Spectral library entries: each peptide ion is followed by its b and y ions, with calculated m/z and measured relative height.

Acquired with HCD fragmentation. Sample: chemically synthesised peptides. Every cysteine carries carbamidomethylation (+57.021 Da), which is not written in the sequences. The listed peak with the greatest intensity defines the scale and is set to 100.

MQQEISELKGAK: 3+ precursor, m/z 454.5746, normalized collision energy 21
147.113 = 3 (y1), 258.679 = 8 (y5++), 260.106 = 41 (b2), 275.171 = 5 (y3), 366.716 = 9 (y7++),
388.165 = 4 (b3), 403.266 = 4 (y4), 423.258 = 10 (y8++), 487.779 = 13 (y9++), 516.350 = 5 (y5),
517.208 = 11 (b4), 551.809 = 100 (y10++), 615.838 = 52 (y11++), 630.292 = 4 (b5), 645.393 = 4 (y6),
732.425 = 16 (y7), 845.509 = 6 (y8)

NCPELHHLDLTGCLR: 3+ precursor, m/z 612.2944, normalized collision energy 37
175.119 = 19 (y1), 275.081 = 40 (b2), 288.203 = 3 (y2), 448.234 = 2 (y3), 505.255 = 31 (y4),
542.782 = 45 (y9++), 606.303 = 36 (y5), 611.311 = 38 (y10++), 667.854 = 14 (y11++), 719.387 = 76 (y6),
732.375 = 10 (y12++), 780.901 = 65 (y13++), 834.414 = 85 (y7), 947.498 = 95 (y8), 1084.557 = 100 (y9),
1221.616 = 16 (y10), 1334.700 = 2 (y11)

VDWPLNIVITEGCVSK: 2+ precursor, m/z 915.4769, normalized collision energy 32
147.113 = 8 (y1), 215.103 = 8 (b2), 234.145 = 17 (y2), 333.213 = 8 (y3), 401.182 = 14 (b3),
493.244 = 13 (y4), 498.235 = 18 (b4), 550.265 = 43 (y5), 611.319 = 7 (b5), 679.308 = 26 (y6),
715.390 = 11 (y13++), 725.362 = 5 (b6), 780.356 = 74 (y7), 808.429 = 19 (y14++), 838.446 = 9 (b7),
893.440 = 74 (y8), 937.514 = 4 (b8), 992.508 = 100 (y9), 1105.592 = 30 (y10), 1219.635 = 44 (y11),
1332.719 = 20 (y12), 1429.772 = 45 (y13)

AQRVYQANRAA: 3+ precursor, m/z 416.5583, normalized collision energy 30
161.092 = 1 (y2), 178.606 = 4 (b3++), 200.103 = 7 (b2), 228.140 = 3 (b4++), 251.640 = 3 (y5++),
309.672 = 5 (b5++), 317.193 = 5 (y3), 356.204 = 19 (b3), 373.701 = 2 (b6++), 431.236 = 45 (y4),
455.272 = 29 (b4), 502.273 = 100 (y5), 524.786 = 39 (y9++), 544.291 = 4 (b9++), 579.810 = 3 (b10++),
588.815 = 52 (y10++), 618.336 = 30 (b5), 630.332 = 33 (y6), 746.394 = 6 (b6), 793.395 = 7 (y7),
817.432 = 1 (b7), 892.464 = 2 (y8)

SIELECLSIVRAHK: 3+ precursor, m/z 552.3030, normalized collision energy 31
147.113 = 9 (y1), 201.123 = 33 (b2), 284.172 = 2 (y2), 330.166 = 11 (b3), 355.209 = 2 (y3),
405.751 = 5 (y7++), 443.250 = 1 (b4), 462.293 = 4 (y8++), 511.310 = 6 (y4), 542.308 = 21 (y9++),
606.830 = 28 (y10++), 610.378 = 7 (y5), 663.372 = 37 (y11++), 723.462 = 7 (y6), 727.893 = 100 (y12++),
810.494 = 23 (y7), 923.578 = 9 (y8), 1083.609 = 9 (y9), 1212.652 = 3 (y10)

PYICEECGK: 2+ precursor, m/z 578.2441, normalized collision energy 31
147.113 = 43 (y1), 204.134 = 26 (y2), 261.123 = 98 (b2), 364.165 = 45 (y3), 374.207 = 14 (b3),
493.208 = 38 (y4), 529.718 = 5 (y8++), 534.238 = 11 (b4), 622.250 = 22 (y5), 663.281 = 4 (b5),
782.281 = 86 (y6), 895.365 = 100 (y7), 1058.428 = 50 (y8)

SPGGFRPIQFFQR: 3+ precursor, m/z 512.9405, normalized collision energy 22
185.092 = 15 (b2), 242.114 = 4 (b3), 299.135 = 2 (b4), 406.724 = 1 (b8++), 450.246 = 2 (y3),
470.754 = 4 (b9++), 544.288 = 1 (b10++), 546.309 = 2 (y8++), 597.314 = 6 (y4), 619.843 = 6 (y9++),
648.354 = 14 (y10++), 676.865 = 100 (y11++), 725.373 = 7 (y5)

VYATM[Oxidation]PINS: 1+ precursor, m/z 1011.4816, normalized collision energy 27
220.093 = 13 (y2), 263.139 = 5 (b2), 333.177 = 2 (y3), 334.176 = 3 (b3), 430.230 = 100 (y4),
435.224 = 8 (b4), 577.265 = 16 (y5), 582.259 = 35 (b5), 678.313 = 5 (y6), 679.312 = 4 (b6),
749.350 = 3 (y7), 792.396 = 14 (b7), 906.439 = 6 (b8)

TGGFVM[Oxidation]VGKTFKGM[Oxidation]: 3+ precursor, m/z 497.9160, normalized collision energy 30
159.076 = 63 (b2), 166.053 = 2 (y1), 216.098 = 19 (b3), 223.075 = 6 (y2), 351.170 = 4 (y3),
363.166 = 6 (b4), 364.194 = 1 (y6++), 392.705 = 3 (y7++), 442.239 = 6 (y8++), 462.235 = 2 (b5),
515.757 = 37 (y9++), 565.291 = 63 (y10++), 599.286 = 15 (y5), 635.337 = 50 (b12++), 638.825 = 24 (y11++),
663.847 = 61 (b13++), 667.336 = 74 (y12++), 695.846 = 100 (y13++), 727.381 = 6 (y6), 784.402 = 40 (y7),
883.471 = 24 (y8), 1030.506 = 14 (y9), 1129.574 = 2 (y10)

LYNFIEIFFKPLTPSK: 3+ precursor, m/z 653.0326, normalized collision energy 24
277.155 = 26 (b2), 331.198 = 6 (y3), 391.198 = 9 (b3), 532.811 = 2 (y9++), 538.266 = 4 (b4),
589.353 = 4 (y10++), 642.382 = 6 (y6), 651.350 = 1 (b5), 653.874 = 13 (y11++), 710.416 = 22 (y12++),
770.477 = 2 (y7), 783.950 = 24 (y13++), 840.972 = 100 (y14++), 917.545 = 3 (y8), 922.503 = 20 (y15++),
1064.614 = 3 (y9), 1177.698 = 1 (y10), 1306.741 = 1 (y11)

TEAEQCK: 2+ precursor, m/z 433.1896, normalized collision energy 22
147.113 = 2 (y1), 231.098 = 44 (b2), 302.135 = 4 (b3), 307.143 = 4 (y2), 318.145 = 1 (y5++),
382.666 = 2 (y6++), 431.177 = 1 (b4), 435.202 = 5 (y3), 564.245 = 11 (y4), 635.282 = 100 (y5),
764.324 = 8 (y6)

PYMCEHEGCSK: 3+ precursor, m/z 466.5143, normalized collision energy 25
147.113 = 3 (y1), 261.123 = 11 (b2), 359.153 = 4 (y6++), 392.164 = 1 (b3), 409.652 = 8 (b6++),
423.674 = 1 (y7++), 451.197 = 10 (y4), 474.173 = 5 (b7++), 503.689 = 17 (y8++), 552.195 = 2 (b4),
569.210 = 90 (y9++), 580.240 = 13 (y5), 582.699 = 2 (b9++), 626.215 = 2 (b10++), 650.741 = 100 (y10++),
681.237 = 2 (b5), 717.298 = 5 (y6), 846.341 = 4 (y7), 1006.372 = 6 (y8)

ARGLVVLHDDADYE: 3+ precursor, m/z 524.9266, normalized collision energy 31
148.060 = 24 (y1), 311.124 = 6 (y2), 398.251 = 1 (b4), 423.769 = 6 (b8++), 481.283 = 7 (b9++),
497.319 = 4 (b5), 538.796 = 16 (b10++), 574.315 = 13 (b11++), 596.388 = 5 (b6), 631.828 = 100 (b12++),
709.472 = 10 (b7), 713.360 = 6 (b13++), 846.531 = 2 (b8), 1262.649 = 1 (b12)

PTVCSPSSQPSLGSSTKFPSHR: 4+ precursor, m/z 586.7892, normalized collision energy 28
175.119 = 3 (y1), 458.207 = 3 (b4), 467.581 = 20 (y13+++), 496.263 = 9 (y4), 545.239 = 11 (b5),
552.283 = 9 (y10++), 568.288 = 2 (y16+++), 600.639 = 3 (y17+++), 608.825 = 8 (y11++), 643.331 = 8 (y5),
652.341 = 11 (y12++), 700.868 = 100 (y13++), 729.324 = 8 (b7), 764.897 = 2 (y14++), 808.413 = 5 (y15++),
944.414 = 5 (b9), 1103.559 = 3 (y10)